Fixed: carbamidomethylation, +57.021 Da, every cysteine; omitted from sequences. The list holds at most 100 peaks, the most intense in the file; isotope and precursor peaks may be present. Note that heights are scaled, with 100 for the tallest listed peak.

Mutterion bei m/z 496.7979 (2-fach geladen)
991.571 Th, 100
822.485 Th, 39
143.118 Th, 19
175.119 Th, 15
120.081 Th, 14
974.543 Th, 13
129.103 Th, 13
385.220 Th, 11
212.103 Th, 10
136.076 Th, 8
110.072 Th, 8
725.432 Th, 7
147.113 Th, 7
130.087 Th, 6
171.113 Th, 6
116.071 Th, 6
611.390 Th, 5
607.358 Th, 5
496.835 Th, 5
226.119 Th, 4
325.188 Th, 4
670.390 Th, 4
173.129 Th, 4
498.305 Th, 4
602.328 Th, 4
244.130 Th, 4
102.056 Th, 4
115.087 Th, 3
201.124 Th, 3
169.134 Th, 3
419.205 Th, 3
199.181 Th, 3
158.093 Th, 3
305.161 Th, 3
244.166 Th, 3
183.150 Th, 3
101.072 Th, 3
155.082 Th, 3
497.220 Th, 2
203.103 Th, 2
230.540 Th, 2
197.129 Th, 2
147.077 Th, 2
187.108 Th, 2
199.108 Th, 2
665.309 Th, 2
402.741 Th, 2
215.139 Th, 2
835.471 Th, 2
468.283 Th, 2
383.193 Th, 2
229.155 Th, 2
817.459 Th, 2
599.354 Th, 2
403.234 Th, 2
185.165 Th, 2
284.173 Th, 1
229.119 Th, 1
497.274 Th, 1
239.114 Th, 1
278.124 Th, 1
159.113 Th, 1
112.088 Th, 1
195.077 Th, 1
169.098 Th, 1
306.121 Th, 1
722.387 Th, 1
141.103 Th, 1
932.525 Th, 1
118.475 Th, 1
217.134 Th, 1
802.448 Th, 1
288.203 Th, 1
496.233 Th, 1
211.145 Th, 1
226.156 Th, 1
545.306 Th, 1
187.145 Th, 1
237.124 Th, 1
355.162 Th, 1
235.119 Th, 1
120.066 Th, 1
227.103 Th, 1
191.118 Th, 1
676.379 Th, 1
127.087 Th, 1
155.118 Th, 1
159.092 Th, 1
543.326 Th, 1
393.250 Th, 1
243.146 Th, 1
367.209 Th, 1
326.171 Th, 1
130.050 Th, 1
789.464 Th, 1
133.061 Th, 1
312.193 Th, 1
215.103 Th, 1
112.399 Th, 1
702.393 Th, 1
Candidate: GLPNLITHK
Probability correct: 99%
Elemental formula: C45H77N13O12 | Mass error: -0.2 ppm | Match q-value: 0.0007
Annotation:
- 147.11: y_1
- 284.17: y_2
- 385.22: y_3
- 611.39: y_5
- 725.43: y_6
- 822.49: y_7
- 171.11: b_2
- 129.10: y_1-H2O
- 130.09: y_1-NH3
- 367.21: y_3-H2O
- 402.74: y_7-H2O^2
- 403.23: y_7-NH3^2
- 143.12: a_2
- 325.19: LPN internal
- 676.38: PNLITH internal
- 110.07: Imm-H

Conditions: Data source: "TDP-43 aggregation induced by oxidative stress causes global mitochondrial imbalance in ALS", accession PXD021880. Organism: Mus musculus. The digest was prepared with trypsin. These spectra were measured on Q Exactive HF. Note that fragments of known charge are reported as if singly charged.